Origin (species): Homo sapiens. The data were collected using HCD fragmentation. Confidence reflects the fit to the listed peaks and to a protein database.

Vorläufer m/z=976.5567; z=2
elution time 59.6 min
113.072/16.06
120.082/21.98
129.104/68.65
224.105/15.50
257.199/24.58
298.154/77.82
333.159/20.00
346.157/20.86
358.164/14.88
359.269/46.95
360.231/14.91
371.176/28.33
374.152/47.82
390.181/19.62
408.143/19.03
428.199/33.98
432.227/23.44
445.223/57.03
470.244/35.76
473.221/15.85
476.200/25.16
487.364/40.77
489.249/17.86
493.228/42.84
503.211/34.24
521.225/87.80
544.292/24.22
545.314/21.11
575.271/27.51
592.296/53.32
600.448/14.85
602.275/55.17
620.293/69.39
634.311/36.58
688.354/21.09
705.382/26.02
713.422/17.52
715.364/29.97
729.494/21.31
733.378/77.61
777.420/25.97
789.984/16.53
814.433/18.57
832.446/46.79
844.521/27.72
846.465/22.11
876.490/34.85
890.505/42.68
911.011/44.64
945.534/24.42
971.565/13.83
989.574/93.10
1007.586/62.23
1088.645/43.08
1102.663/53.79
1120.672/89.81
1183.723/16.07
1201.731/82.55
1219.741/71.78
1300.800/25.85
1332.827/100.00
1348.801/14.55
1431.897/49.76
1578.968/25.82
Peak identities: immonium F = 120.082, int KK = 257.199, int GGAF = 333.159, a5 = 346.157, int DEL = 358.164, y3 = 359.269, int FVL = 360.231, b5 = 374.152, int YDE = 408.143, y4 = 487.364, a6 = 493.228, b6-H2O = 503.211, b6 = 521.225, a7 = 592.296, y5 = 600.448, b7 = 620.293, a8 = 705.382, b8-H2O = 715.364, y6 = 729.494, b8 = 733.378, y13 2+ = 789.984, b9-H2O = 814.433, b9 = 832.446, y7 = 844.521, b17 2+ = 911.011, b10 = 945.534, y8-H2O = 989.574, y8 = 1007.586, y9-H2O = 1102.663, y9 = 1120.672, y10-H2O = 1201.731, y10 = 1219.741, y11 = 1332.827, y12 = 1431.897, y13 = 1578.968
Ranking: {"GMGGAFVLVLYDELKKVI": "99%"}
Formula: C92H150N20O24S
Source protein: ADP/ATP translocase 3 (SLC25A6, P12236)
Measured neutral mass: 1951.099 Da